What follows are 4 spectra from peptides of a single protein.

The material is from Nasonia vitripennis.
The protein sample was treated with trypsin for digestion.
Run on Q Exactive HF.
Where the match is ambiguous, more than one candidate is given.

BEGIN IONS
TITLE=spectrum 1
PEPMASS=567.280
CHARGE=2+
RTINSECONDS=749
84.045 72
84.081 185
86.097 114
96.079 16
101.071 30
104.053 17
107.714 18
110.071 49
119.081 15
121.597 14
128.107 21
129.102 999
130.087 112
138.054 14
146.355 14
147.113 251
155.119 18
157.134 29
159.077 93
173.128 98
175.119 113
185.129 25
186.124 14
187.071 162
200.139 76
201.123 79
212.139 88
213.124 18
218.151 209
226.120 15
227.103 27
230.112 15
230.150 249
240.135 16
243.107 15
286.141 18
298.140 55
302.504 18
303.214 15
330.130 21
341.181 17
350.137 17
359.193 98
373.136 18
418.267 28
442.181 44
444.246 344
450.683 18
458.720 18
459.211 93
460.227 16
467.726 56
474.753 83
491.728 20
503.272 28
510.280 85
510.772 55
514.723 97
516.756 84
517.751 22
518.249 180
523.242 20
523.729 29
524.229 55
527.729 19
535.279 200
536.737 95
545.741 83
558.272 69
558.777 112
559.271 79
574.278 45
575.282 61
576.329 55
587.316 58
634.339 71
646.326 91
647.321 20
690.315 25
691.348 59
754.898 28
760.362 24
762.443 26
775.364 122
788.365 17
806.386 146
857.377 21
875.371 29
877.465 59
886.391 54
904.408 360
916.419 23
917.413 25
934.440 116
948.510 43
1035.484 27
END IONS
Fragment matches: y1 +K = 147.11, y2 +A = 218.15, y4 +PE = 444.25, y5 +M = 575.28, y6 +A = 646.33, y7 +E = 775.36, y8 +E = 904.41, y9 2+ +K = 516.76, b2 +TK = 230.15, b3 +E = 359.19, b5 +EA = 559.27, b6 +M = 690.32, b8 +PE = 916.42, y1-H2O = 129.10, y1-NH3 = 130.09, y2-H2O = 200.14, y2-NH3 = 201.12, y8-H2O = 886.39, b2-H2O = 212.14, b2-NH3 = 213.12, b3-H2O = 341.18, precursor-H2O 2+ = 558.27, int(PEA) = 298.14, int(EEA) = 330.13, immonium E-H2O = 84.05, immonium K-NH3 = 84.08, immonium M = 104.05
Proposed sequence: TKEEAMPEAK
Certainty: 0.99
Likely interfering peptide: DAADKTDSAIK, 2+, precursor 567.79. Ions: b2 = 187.07, b4 = 373.14, y4 = 418.27, y6 = 634.34, b9 = 875.37, y8 = 877.47

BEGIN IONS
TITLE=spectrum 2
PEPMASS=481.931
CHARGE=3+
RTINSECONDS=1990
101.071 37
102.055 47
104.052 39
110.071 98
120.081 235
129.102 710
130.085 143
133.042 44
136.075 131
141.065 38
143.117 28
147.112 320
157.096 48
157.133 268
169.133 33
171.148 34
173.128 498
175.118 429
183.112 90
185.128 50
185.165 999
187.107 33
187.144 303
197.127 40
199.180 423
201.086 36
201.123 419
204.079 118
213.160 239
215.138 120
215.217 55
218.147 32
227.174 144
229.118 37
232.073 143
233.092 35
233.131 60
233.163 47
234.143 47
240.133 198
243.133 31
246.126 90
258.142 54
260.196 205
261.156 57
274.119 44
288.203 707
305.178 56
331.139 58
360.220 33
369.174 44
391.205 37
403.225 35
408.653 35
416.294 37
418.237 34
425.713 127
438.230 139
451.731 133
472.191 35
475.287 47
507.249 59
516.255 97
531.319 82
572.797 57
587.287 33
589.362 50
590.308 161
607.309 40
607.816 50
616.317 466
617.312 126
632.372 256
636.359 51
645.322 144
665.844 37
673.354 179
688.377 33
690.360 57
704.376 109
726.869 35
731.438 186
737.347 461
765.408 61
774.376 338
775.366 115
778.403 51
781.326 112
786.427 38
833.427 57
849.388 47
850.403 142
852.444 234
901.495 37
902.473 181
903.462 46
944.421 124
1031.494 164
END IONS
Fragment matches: y1 +R = 175.12, y2 +L = 288.20, y3 +D = 403.23, y5 +NQ = 645.32, y6 +E = 774.38, y7 +K = 902.47, y7 2+ = 451.73, y8 +E = 1031.49, y8 2+ = 516.26, y9 2+ +L = 572.80, y10 2+ +S = 616.32, y11 2+ +V = 665.84, b2 +LV = 213.16, y8-H2O 2+ = 507.25, y10-H2O 2+ = 607.31, y10-NH3 2+ = 607.82, a2 = 185.17, immonium Q = 101.07, immonium E = 102.06
Proposed sequence: LVSLEKENQDLR
Certainty: 0.99

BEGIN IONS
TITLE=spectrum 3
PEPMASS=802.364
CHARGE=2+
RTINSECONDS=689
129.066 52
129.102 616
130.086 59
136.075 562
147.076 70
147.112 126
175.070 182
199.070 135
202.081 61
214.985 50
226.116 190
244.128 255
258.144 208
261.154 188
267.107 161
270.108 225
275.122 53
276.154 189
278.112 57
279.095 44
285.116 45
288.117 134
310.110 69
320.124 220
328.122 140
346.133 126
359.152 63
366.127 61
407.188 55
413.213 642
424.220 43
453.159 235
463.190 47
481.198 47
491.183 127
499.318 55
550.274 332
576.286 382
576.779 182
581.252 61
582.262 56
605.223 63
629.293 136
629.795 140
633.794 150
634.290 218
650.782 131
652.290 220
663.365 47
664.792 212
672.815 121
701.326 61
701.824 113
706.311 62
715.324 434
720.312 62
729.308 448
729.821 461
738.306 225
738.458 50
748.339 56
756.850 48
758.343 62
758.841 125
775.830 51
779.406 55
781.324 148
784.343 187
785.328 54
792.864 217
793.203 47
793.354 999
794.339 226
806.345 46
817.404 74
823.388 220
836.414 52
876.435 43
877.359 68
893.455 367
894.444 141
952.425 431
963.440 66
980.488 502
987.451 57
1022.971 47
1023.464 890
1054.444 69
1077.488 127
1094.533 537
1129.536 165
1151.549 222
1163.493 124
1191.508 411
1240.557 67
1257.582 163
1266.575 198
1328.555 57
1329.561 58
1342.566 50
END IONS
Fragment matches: y1 +K = 147.11, y2 +E = 276.15, y3 +H = 413.21, y4 +H = 550.27, y5 +L = 663.37, y6 +C[+57.0215] = 823.39, y7 +E = 952.43, y8 +A = 1023.46, y9 +K = 1151.55, y9 2+ = 576.29, y10 +D = 1266.58, y10 2+ = 633.79, y11 2+ +Y = 715.32, y12 2+ +S = 758.84, b2 +SS = 175.07, b4 +YD = 453.16, b5 +K = 581.25, b6 +A = 652.29, b7 +E = 781.32, b9 +C[+57.0215]L = 1054.44, b10 +H = 1191.51, b11 +H = 1328.56, b11 2+ = 664.79, b12 2+ +E = 729.31, y1-H2O = 129.10, y1-NH3 = 130.09, y2-H2O = 258.14, y6-NH3 = 806.35, y11-H2O 2+ = 706.31, b3-H2O = 320.12, b6-H2O = 634.29, b12-H2O 2+ = 720.31, a2 = 147.08, precursor-H2O 2+ = 793.35, int(DK) = 244.13, int(HE) = 267.11, int(HH) = 275.12, int(YD) = 279.10, int(SYD) = 366.13, int(YDK) = 407.19, immonium Y = 136.08, b11 iso1 = 1329.56
Proposed sequence: SSYDKAEC[+57.0215]LHHEK
Certainty: 0.99

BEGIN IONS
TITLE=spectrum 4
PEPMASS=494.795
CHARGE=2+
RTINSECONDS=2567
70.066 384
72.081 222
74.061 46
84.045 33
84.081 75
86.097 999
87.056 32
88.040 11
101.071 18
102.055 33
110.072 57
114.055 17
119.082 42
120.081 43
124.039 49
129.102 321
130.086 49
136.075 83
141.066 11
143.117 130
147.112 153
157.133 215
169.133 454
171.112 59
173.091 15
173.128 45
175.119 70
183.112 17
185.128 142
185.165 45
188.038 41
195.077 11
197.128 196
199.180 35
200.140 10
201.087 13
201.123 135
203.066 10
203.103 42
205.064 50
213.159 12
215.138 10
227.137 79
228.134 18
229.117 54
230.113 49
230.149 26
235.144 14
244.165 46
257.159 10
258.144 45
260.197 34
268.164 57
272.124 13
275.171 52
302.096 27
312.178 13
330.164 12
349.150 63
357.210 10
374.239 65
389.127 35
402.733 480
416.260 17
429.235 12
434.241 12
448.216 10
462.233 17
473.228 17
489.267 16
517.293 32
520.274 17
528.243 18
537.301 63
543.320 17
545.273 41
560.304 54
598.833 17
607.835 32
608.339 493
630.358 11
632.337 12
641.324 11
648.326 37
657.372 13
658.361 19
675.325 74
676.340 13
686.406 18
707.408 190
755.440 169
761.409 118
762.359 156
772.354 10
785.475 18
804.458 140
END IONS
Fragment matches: y1 +K = 147.11, y2 +I = 260.20, y3 +N = 374.24, y4 +Y = 537.30, y5 +A = 608.34, y6 +V = 707.41, y7 +P = 804.46, y7 2+ = 402.73, b2 +LA = 185.13, y1-H2O = 129.10, y1-NH3 = 130.09, y3-NH3 = 357.21, y4-NH3 = 520.27, a2 = 157.13, int(VA-CO) = 143.12, int(PV-CO) = 169.13, int(VA) = 171.11, int(PV) = 197.13, int(NI-CO) = 200.14, int(NI) = 228.13, int(APV) = 268.16, int(AYN) = 349.15, int(VAYN) = 448.22, int(AYNI) = 462.23, int(PVAYN) = 545.27, immonium P = 70.07, immonium V = 72.08, immonium K-NH3 = 84.08, immonium L/I = 86.10, immonium N = 87.06, immonium Y = 136.08
Proposed sequence: LAPVAYNIK
Certainty: 0.99

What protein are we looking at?
Elongation factor 1-delta (100117276, A0A7M7LIX1).

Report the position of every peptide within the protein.
SSYDKAECLHHEK (16-28), TKEEAMPEAK (109-118), LVSLEKENQDLR (234-245), LAPVAYNIK (379-387).

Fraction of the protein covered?
Coverage 10% (44/427 residues).